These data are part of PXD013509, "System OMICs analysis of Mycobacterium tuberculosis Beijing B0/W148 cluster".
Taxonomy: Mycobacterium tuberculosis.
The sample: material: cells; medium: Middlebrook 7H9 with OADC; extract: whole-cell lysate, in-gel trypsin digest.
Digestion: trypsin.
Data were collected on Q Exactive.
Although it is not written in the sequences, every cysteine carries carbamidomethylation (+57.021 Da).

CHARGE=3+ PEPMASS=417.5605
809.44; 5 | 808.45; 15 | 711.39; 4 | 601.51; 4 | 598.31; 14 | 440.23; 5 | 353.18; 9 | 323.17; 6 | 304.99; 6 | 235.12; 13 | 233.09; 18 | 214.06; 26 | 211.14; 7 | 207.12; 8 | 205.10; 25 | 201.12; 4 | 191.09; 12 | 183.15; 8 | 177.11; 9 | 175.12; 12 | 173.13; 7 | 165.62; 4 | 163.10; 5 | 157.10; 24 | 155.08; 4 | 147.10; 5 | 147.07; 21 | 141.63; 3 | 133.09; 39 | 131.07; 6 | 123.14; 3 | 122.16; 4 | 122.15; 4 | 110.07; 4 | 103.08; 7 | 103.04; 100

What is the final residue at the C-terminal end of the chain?
Arginine (R).

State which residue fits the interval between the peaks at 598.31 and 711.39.
Peak-to-peak difference 113.08; matches leucine or isoleucine (L/I), residue mass 113.08.

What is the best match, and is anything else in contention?
1. TMIPPLSAAGHR: 99%

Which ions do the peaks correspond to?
{"imm(H)": 110.07, "y1+": 175.12, "a2+": 205.10, "b2+": 233.09, "y4+": 440.23, "y6+": 598.31, "y7+": 711.39}

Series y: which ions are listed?
y1, y4, y6 and y7.

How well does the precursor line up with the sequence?
theoretical_mz=417.5607; error=-0.4 ppm.

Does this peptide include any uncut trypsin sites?
Zero missed sites.